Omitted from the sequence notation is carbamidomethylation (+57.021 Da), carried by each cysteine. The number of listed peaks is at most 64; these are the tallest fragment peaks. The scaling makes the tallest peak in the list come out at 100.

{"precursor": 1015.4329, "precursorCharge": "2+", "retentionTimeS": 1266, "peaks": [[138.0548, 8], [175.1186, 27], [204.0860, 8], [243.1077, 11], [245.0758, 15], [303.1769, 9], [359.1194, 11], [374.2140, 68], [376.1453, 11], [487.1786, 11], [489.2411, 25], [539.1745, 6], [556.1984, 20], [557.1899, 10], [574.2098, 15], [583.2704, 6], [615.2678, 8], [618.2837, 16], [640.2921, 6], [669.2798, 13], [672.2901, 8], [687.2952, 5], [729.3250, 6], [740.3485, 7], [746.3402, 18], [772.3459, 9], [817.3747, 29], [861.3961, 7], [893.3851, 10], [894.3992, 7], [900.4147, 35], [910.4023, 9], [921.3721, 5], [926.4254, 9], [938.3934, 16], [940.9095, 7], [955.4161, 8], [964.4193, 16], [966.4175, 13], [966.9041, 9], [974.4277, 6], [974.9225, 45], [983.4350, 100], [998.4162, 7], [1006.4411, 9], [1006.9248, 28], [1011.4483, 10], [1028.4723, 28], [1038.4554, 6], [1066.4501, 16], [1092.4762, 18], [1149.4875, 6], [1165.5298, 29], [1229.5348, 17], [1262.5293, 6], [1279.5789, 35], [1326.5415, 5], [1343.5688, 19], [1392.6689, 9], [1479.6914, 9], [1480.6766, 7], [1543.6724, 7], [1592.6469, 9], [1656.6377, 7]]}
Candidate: DENQSINHQM[+15.9949]AQEDAQR
Confidence in the match: 99%
PTMs: oxidation on M10
Molecular formula: C78H124N28O34S
Theoretical neutral mass: 2028.8555 Da
Precursor error: -2.1 ppm
Intensity explained: 80%
Bonds covered: 15 of 16
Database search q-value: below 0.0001
Assigned peaks: y(1) +R = 175.1186, y(2) +Q = 303.1769, y(3) +A = 374.2140, y(4) +D = 489.2411, y(5) +E = 618.2837, y(6) +Q = 746.3402, y(7) +A = 817.3747, y(8) +M[+15.9949] = 964.4193, y(9) +Q = 1092.4762, y(10) +H = 1229.5348, y(10)++ = 615.2678, y(11) +N = 1343.5688, y(11)++ = 672.2901, y(13) +SI = 1543.6724, y(13)++ = 772.3459, b(2) +DE = 245.0758, b(3) +N = 359.1194, b(4) +Q = 487.1786, b(5) +S = 574.2098, b(6) +I = 687.2952, b(8) +NH = 938.3934, b(9) +Q = 1066.4501, b(14) = 1656.6377, y(6)-NH3 = 729.3250, y(8)-CH4SO = 900.4147, y(9)-CH4SO = 1028.4723, y(10)-CH4SO = 1165.5298, y(10)-CH4SO++ = 583.2704, y(11)-CH4SO = 1279.5789, y(11)-NH3 = 1326.5415, y(11)-CH4SO++ = 640.2921, y(13)-CH4SO = 1479.6914, y(13)-CH4SO++ = 740.3485, b(5)-H2O = 556.1984, b(5)-NH3 = 557.1899, b(6)-H2O = 669.2798, b(8)-NH3 = 921.3721, b(10)-CH4SO = 1149.4875, b(14)-CH4SO = 1592.6469, a(8) = 910.4023, a(9) = 1038.4554, p-CH4SO++ = 983.4350, p-H2O++ = 1006.4411, p-NH3++ = 1006.9248, int. NQ = 243.1077

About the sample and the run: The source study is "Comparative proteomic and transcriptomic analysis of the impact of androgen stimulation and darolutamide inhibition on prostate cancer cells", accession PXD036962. The sample originates from Homo sapiens. Experimental condition: strain: VCaP; material: prostate cancer cell line. The peptides result from digestion with trypsin. Spectra were acquired by HCD fragmentation; the instrument was Q Exactive Plus.